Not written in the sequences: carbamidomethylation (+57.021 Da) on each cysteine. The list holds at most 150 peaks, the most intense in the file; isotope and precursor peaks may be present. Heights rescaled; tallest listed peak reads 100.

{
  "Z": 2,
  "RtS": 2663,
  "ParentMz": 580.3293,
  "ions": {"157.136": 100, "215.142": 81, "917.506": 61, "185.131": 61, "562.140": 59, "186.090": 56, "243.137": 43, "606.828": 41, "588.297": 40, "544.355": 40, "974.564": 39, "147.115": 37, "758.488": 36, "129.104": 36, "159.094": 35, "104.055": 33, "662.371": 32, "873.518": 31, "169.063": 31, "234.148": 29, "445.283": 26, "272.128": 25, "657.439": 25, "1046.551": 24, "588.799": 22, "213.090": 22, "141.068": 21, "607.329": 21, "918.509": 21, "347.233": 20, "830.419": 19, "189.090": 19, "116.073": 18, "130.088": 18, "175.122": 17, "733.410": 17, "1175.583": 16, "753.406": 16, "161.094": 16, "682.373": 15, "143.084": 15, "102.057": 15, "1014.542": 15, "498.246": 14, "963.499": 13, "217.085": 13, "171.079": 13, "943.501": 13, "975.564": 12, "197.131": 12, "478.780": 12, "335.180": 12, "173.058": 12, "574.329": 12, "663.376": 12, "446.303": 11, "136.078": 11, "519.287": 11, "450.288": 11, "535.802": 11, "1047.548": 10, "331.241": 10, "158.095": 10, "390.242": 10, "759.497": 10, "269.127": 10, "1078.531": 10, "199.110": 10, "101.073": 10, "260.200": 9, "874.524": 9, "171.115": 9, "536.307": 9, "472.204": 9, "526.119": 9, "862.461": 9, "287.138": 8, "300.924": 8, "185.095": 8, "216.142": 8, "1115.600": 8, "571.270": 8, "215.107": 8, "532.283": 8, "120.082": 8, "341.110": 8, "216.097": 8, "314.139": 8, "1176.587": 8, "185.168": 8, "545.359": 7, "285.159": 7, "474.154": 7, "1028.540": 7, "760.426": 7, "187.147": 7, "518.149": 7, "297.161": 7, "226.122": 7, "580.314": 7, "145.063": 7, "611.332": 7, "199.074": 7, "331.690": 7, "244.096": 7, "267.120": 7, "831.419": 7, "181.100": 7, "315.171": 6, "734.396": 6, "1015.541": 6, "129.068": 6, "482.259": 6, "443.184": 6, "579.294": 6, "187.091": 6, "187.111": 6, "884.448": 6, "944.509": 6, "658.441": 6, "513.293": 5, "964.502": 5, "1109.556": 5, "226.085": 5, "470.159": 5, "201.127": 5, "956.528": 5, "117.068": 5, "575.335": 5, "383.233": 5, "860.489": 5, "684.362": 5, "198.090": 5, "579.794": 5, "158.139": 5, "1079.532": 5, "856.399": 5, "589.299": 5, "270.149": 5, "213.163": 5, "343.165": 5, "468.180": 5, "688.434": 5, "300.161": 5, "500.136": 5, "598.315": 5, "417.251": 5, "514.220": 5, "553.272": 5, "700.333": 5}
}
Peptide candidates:
#1 ANTDTIVNALK [firm, 99%]
Modifications: none | Chemical formula: C49H86N14O18 | Calculated mass: 1158.6245 Da | Error: +16.9 ppm | Order taken from the database: A1-N2
Labelled peaks: 129.104 = y1-H2O; 130.088 = y1-NH3; 147.115 = y1; 158.095 = a2; 169.063 = b2-NH3; 186.090 = b2; 260.200 = y2; 269.127 = b3-H2O; 285.159 = internal VNA; 287.138 = b3; 331.241 = y3; 445.283 = y4; 478.780 = y9-H2O^2; 535.802 = y10-H2O^2; 536.307 = y10-H2O^2+i; 544.355 = y5; 545.359 = y5+i; 657.439 = y6; 658.441 = y6+i; 758.488 = y7; 759.497 = y7+i; 873.518 = y8; 874.524 = y8+i; 974.564 = y9; 975.564 = y9+i
Probably co-isolated: IEGGDELVLSK, charge 2, m/z 580.32; its peaks: 234.148 = y2; 243.137 = b2; 300.161 = b3; 347.233 = y3; 446.303 = y4; 688.434 = y6; 860.489 = y8; 917.506 = y9; 1046.551 = y10

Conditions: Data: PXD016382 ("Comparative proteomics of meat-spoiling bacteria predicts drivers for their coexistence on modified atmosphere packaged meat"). The sample: material: bacterial cells; medium: meat simulation medium; time: exponential growth phase. Digest: trypsin. Instrument and fragmentation method: Q Exactive HF-X, HCD.